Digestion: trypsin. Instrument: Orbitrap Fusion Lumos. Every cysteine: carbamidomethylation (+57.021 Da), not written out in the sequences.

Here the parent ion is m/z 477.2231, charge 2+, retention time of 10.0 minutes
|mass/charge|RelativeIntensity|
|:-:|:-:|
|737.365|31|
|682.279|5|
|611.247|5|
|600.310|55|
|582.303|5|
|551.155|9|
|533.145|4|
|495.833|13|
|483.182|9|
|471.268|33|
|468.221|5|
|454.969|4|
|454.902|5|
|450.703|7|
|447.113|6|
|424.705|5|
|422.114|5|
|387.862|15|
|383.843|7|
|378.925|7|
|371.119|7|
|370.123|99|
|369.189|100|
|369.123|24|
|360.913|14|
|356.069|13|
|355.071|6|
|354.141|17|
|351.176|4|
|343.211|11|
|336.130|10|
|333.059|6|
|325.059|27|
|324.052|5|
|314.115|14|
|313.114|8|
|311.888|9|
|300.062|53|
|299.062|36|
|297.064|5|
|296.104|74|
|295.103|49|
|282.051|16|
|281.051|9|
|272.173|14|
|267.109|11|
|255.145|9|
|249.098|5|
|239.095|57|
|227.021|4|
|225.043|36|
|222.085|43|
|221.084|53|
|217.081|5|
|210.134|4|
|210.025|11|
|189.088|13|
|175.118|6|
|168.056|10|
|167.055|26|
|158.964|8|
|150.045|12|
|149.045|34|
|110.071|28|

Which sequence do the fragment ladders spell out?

The precursor is at m/z 477.2231, its charge is 2+, and its neutral mass is 952.432 Da.

y series, read from the C-terminus, starting from water plus a proton (19.018):
y1 175.118: +156.100 = R
y2 272.173: +97.055 = P
y3 343.211: +71.038 = A
y4 471.268: +128.057 = Q
y5 600.310: +129.042 = E
y6 737.365: +137.055 = H
Whole peptide (MH+) minus the last y ion: 216.07 = tentatively D + T, or E + S, order unknown

b ions in order from the N-terminus, measured from a proton (1.007):
b2 217.081: +216.074 = tentatively D + T, or E + S, order unknown
b3 354.141: +137.060 = H
b4 483.182: +129.041 = E
b5 611.247: +128.065 = Q
b6 682.279: +71.032 = A
Taking water and the last b ion from MH+ leaves 253.15 = tentatively P + R, order unknown

Result: (216.074 Da)HEQAPR, incomplete where a mass is shown.

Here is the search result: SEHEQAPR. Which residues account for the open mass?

SE accounts for the 216.074 gap (calc. 216.075).
The peptide's calculated mass is 952.436 Da.

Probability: 99%
Ions assigned: 175.118 = y1+ | 272.173 = y2+ | 343.211 = y3+ | 471.268 = y4+ | 600.310 = y5+ | 737.365 = y6+ | 369.189 = y6++ | 217.081 = b2+ | 354.141 = b3+ | 483.182 = b4+ | 611.247 = b5+ | 682.279 = b6+ | 255.145 = y2-NH3+ | 582.303 = y5-H2O+ | 424.705 = y7-H2O++ | 336.130 = b3-H2O+ | 189.088 = a2+ | 468.221 = precursor-H2O++ | 110.071 = Imm-H